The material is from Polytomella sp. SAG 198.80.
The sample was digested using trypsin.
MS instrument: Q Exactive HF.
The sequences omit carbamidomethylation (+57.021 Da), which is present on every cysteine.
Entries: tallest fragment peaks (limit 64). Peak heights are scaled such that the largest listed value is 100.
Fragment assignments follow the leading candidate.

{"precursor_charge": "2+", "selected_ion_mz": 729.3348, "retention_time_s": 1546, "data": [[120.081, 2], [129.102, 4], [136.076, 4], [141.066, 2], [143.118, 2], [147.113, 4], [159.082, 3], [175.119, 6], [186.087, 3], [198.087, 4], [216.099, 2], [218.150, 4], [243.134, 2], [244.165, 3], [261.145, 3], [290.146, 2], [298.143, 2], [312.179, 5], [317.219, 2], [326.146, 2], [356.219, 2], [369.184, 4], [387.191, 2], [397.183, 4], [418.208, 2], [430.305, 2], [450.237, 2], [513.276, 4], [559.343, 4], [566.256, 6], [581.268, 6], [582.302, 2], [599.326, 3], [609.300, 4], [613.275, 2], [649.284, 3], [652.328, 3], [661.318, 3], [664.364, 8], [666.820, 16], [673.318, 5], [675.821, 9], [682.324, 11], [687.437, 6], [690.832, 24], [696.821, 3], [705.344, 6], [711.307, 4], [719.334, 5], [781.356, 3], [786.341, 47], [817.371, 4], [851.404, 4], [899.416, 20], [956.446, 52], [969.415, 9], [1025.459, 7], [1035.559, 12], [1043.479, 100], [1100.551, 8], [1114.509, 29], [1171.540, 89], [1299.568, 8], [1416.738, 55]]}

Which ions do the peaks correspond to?
mz,ion
175.12,y1
290.15,y2
566.26,y4
786.34,y6
956.45,y8
1043.48,y9
1114.51,y10
1171.54,y11
216.10,b3
711.31,y5-H2O
1025.46,y9-H2O
613.28,y12-NH3 2+
141.07,b2-H2O
198.09,b3-H2O
326.15,b5-H2O
397.18,b6-H2O
186.09,internal GAG
120.08,immonium F
136.08,immonium Y

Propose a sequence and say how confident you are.
GTGAGASGLGYFEDR
ID confidence: very strong